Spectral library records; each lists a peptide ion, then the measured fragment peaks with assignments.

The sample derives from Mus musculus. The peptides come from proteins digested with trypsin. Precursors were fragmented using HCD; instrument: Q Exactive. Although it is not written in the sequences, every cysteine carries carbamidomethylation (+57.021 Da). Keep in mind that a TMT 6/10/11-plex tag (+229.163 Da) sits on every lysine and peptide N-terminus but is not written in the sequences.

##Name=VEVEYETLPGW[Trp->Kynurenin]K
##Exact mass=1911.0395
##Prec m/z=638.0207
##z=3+
mass/charge	INTENSITY	Annotation
101.071	0.02
102.056	0.17	Imm-E
110.072	0.02
116.071	0.02
119.050	0.04
120.081	0.04
136.076	0.80	Imm-Y
146.060	0.03
147.044	0.02
150.055	0.03
155.082	0.21	internal-PG
158.093	0.02
167.082	0.09
169.134	0.02
172.108	0.11
173.150	0.03
174.055	0.08
175.119	0.11
175.156	0.02
176.160	0.03
185.092	0.03
186.153	0.02
187.144	0.05
188.160	0.04
195.077	0.16
197.129	0.02
199.108	0.02
213.087	0.15	internal-ET-H2O
229.167	0.02
230.170	0.72	tag ion
231.098	0.02	internal-ET
247.108	0.05
248.181	0.03
265.118	0.05	internal-EY-CO
270.109	0.03
275.103	0.02	internal-EY-H2O
275.681	0.02
288.203	0.02
293.088	0.03
293.113	0.09	internal-EY
300.190	0.02
301.244	0.07	a1
313.245	0.03
314.188	0.04
315.260	0.02
318.178	0.02
329.239	0.13	b1
343.254	0.04
345.156	0.05	internal-PGW[Trp->Kynurenin]
349.742	0.06
351.711	0.02
358.140	0.02
359.124	0.03
360.716	0.32	y4++
362.750	0.04
375.740	0.02
376.151	0.17	internal-YET-H2O
376.276	0.57	y1
384.745	0.02
393.235	0.03
394.162	0.02	internal-YET
398.743	0.04
428.308	0.05
430.288	0.03	a2
431.283	0.03
434.279	0.07
458.282	0.31	b2
517.366	0.02
523.346	0.03
529.355	0.04	a3
540.287	0.02
541.392	0.04
549.324	0.13	y2-NH3
555.409	0.02
557.350	0.31	b3
563.298	0.03
565.308	0.03
566.351	0.28	y2
598.415	0.02
605.364	0.03	y3-H2O
623.372	0.63	y3
633.348	0.04
658.397	0.09	a4
668.385	0.02	b4-H2O
672.380	0.02
685.392	0.03
686.393	1.00	b4
702.415	0.02	y4-H2O
719.424	0.04
720.425	0.84	y4
772.363	0.02
821.462	0.04	a5
831.445	0.02	b5-H2O
843.400	0.04
849.457	0.28	b5
951.509	0.02
978.499	0.15	b6
1035.517	0.02
1061.536	0.17	b7-H2O
1079.544	0.04	b7
$$$$
Assignment confidence: 0.90

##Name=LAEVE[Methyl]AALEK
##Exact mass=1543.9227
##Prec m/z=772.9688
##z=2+
mass/charge	INTENSITY	Annotation
116.071	0.01
120.081	0.04
157.133	0.02
173.150	0.03
175.156	0.04
176.160	0.06
186.153	0.05
188.160	0.09
201.087	0.01	internal-AE
229.167	0.02
229.186	0.02
230.158	0.01
230.170	1.00	tag ion
248.181	0.02
286.140	0.02	internal-E[Methyl]AA
313.244	0.01
314.171	0.01	internal-VE[Methyl]A
315.259	0.25	a1
343.254	0.35	b1
376.276	0.38	y1
386.297	0.05	a2
414.291	0.24	b2
432.243	0.01
487.308	0.03	y2-H2O
505.318	0.18	y2
515.339	0.12	a3
542.334	0.01
543.334	0.53	b3
545.333	0.01
614.408	0.06	a4
618.402	0.14	y3
642.402	0.26	b4
689.439	0.16	y4
760.476	0.12	y5
785.460	0.24	b5
856.497	0.19	b6
899.539	0.01	a7
903.534	0.14	y6
927.535	0.18	b7
1002.605	0.09	y7
1040.615	0.06	b8
1131.643	0.04	y8
1169.660	0.03	b9
1202.682	0.07	y9
1315.771	0.01
1386.799	0.03
1387.806	0.06
1388.811	0.07
1389.810	0.08
$$$$
Assignment confidence: 0.90

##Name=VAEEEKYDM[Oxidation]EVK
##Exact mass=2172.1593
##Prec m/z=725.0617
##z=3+
mass/charge	INTENSITY	Annotation
100.097	0.01
108.611	0.01
108.615	0.01
110.072	0.02
156.123	0.04
156.129	0.02
158.136	0.01
159.133	0.02
173.150	0.05
175.157	0.05
176.160	0.07
186.153	0.07
188.160	0.07
229.167	0.02
230.170	1.00	tag ion
248.181	0.03
273.212	0.05
288.236	0.01
301.244	0.28	a1
313.244	0.01
320.226	0.01
329.239	0.29	b1
372.281	0.01	a2
376.276	0.29	y1
400.276	0.11	b2
475.345	0.21	y2
501.324	0.03	a3
517.758	0.02
529.320	0.15	b3
532.307	0.01
558.837	0.06
572.834	0.09	b6++
586.378	0.04	y3-H2O
601.387	0.01
604.388	0.06	y3
607.344	0.01
630.366	0.04	a4
636.356	0.01	internal-KYD
640.370	0.12
654.367	0.06	b7++
658.361	0.10	b4
661.888	0.08
663.375	0.03
675.050	0.08
679.723	0.01
687.424	0.36	y4-CH4SO
688.877	0.01
697.882	0.07
698.056	0.01
703.394	0.07
703.728	0.78	parent-CH4SO+++
711.382	0.01
711.879	0.39	b8++
720.388	0.02
721.055	0.01
751.422	0.03	y4
753.399	0.01
753.898	0.02
759.409	0.04	a5
787.405	0.09	b5
790.931	0.05
802.452	0.08	y5-CH4SO
803.920	0.04
804.429	0.06
817.919	0.11
848.449	0.02
853.451	0.01
855.448	0.03
867.452	0.04
876.459	0.02
890.973	0.12
894.444	0.01
897.959	0.01
916.507	0.01
934.510	0.01
935.017	0.02
940.507	0.06
965.516	0.07	y6-CH4SO
967.521	0.05
968.518	0.08
976.027	0.11
976.526	0.26
977.529	0.39
987.539	0.01
991.527	0.01
1009.026	0.01
1023.483	0.01
1094.518	0.03
1124.607	0.01
1264.616	0.02
1265.624	0.04
1266.618	0.04
1267.638	0.05
1268.633	0.05
1422.753	0.03	b8
1423.732	0.01
1625.803	0.03
1794.907	0.02
1797.913	0.01	b11
1798.917	0.03
$$$$
Assignment confidence: 0.99

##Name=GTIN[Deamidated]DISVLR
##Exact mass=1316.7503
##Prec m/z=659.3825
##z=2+
mass/charge	INTENSITY	Annotation
102.055	0.06
110.072	0.05
112.087	0.09	Imm-R-NH3
115.087	0.05
116.071	0.09
120.081	0.13
156.113	0.14
157.109	0.05	y1-H2O
158.093	0.24	y1-NH3
171.059	0.04
175.119	1.00	y1
176.160	0.04
183.113	0.06	internal-IS-H2O
185.165	0.05
186.153	0.06
187.108	0.05	internal-SV
188.160	0.11
201.124	0.05	internal-IS
227.104	0.17
229.119	0.06	internal-IN[Deamidated]
230.170	0.72	tag ion
231.061	0.03	internal-N[Deamidated]D
259.197	0.05	a1
271.177	0.26	y2-NH3
273.119	0.03
273.213	0.05
282.181	0.06
287.191	0.13	b1
288.204	0.08	y2
298.140	0.07	internal-DIS-H2O
313.207	0.08
316.150	0.06	internal-DIS
344.214	0.09
345.197	0.17
360.244	0.16	a2
376.276	0.31
377.206	0.07
388.239	0.37	b2
397.208	0.04
403.516	0.09
403.848	0.05
414.255	0.07
424.847	0.07
429.301	0.04
442.250	0.25
452.224	0.04
457.299	0.05
458.283	0.07
463.308	0.79
464.878	0.12
465.212	0.08
473.328	0.15	a3
474.206	0.06
474.302	0.05	y4
486.210	0.15
486.544	0.07
495.541	0.08
495.876	0.07
497.899	0.09
498.234	0.07
501.323	0.28	b3
506.249	0.12
507.542	0.05
516.876	0.04
519.232	0.05
519.336	0.07
519.568	0.05
555.335	0.05
569.378	0.06	y5-H2O
576.392	0.31
587.325	0.07
587.388	0.98	y5
593.818	0.07
604.769	0.07
616.350	0.56	b4
628.359	0.04
628.856	0.41
636.769	0.09
669.375	0.07
670.364	0.11
675.461	0.06
702.415	0.55	y6
710.809	0.04
731.377	0.59	b5
771.441	0.08
785.388	0.12
799.432	0.04	y7-H2O
800.416	0.04	y7-NH3
817.442	0.23	y7
844.461	0.06	b6
849.389	0.05
854.481	0.06
912.515	0.08	y8-H2O
913.483	0.20	b7-H2O
931.489	0.14	b7
1002.570	0.05	a8
1030.563	0.06	b8
1143.621	0.05
1160.635	0.11
1162.637	0.11
$$$$
Assignment confidence: 0.99